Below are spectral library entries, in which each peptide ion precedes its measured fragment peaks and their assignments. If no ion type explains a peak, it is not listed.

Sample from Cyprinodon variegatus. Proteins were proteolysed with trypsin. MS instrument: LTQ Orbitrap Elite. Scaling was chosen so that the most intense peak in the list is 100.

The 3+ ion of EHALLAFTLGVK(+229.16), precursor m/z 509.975
110.071,"9" H immonium
120.081,"43" F immonium
185.129,"4" internal AL
209.103,"6" internal HA
230.170,"20" cleaved tag
239.114,"3" a2
249.098,"14" b2-18
267.109,"34" b2
298.212,"4" internal ALL
320.135,"18" b3-18
322.188,"4" internal HAL
338.146,"67" b3
376.276,"68" y1
423.235,"6" a4
433.220,"12" b4-18
451.230,"32" b4
475.344,"21" y2
532.366,"100" y3
536.317,"6" a5
564.315,"21" b5
607.353,"5" a6
617.340,"4" b6-18
635.352,"26" b6
645.451,"19" y4
746.494,"4" y5
782.417,"5" b7
865.454,"4" b8-18
Certainty: 99%